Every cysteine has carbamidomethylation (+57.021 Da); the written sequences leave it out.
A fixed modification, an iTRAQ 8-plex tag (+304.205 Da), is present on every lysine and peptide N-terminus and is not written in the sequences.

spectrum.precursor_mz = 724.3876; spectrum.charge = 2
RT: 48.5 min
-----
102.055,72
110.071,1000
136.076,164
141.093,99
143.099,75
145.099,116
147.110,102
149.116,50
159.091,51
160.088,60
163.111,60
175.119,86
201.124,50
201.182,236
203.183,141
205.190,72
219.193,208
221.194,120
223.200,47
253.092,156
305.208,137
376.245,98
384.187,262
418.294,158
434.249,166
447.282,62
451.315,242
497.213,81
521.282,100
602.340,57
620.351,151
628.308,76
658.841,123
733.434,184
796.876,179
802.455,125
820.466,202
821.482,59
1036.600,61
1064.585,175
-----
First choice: ESVLSPFHDI
Chance of being right: 0.99
Modified residues: only the fixed ones; Chemical formula: C59[13C]7H102N15[15N]O20; Theoretical neutral mass: 1446.7661 Da; Precursor error: -3.8 ppm; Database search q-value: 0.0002; Source protein: Uncharacterized protein (C7M84_002121, A0A423TRU5); Position in protein: 834-843; Peptide ends: one end was not made by the enzyme
Labelled peaks:
mz,ion
384.187,y3+
628.308,y5+
434.249,b1+
521.282,b2+
620.351,b3+
733.434,b4+
820.466,b5+
1064.585,b7+
658.841,b9++
602.340,b3-H2O+
802.455,b5-H2O+
201.124,LS internal
253.092,HD internal
497.213,PFHD internal
102.055,immonium E
110.071,immonium H
305.208,whole tag

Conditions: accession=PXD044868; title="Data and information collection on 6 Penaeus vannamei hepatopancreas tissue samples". Organism: Penaeus vannamei. Experimental condition: material: hepatopancreas; treatment: white spot syndrome virus infection; time: 12 h post infection. Digestion: trypsin. Analysis was carried out on Q Exactive HF.